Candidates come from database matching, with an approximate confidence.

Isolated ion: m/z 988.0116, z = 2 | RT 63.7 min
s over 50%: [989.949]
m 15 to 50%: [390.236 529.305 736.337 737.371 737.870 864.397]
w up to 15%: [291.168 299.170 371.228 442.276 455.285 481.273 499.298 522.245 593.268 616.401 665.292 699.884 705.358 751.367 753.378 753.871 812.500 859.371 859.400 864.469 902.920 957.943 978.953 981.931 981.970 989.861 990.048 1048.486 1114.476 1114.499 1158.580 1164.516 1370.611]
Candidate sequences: {"NAIYDKLDDDGIISPGIR": "strong"}
Modified residues: none | Molecular formula: C86H139N23O30 | Mass error: +1.4 ppm | Share of listed intensity explained: 13% | Bond coverage: 7 of 17 | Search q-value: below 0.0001 | From protein: DNA-directed RNA polymerase subunit beta (BJG266_LOCUS27788, A0A814AAW6) | Order not shown by the fragments: N1-I3, Y4-D5, L7-D9, G11-I13, P15-R18
Assigned peaks: 529.305 = y5, 442.276 = y4, 812.500 = y8, 1048.486 = b9, 699.884 = y13++, 299.170 = b3, 705.358 = b6

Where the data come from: The origin of the sample is Adineta vaga. Experimental condition: material: whole animal soluble protein extract. The protein sample was treated with trypsin for digestion. The peptides were measured on timsTOF Pro.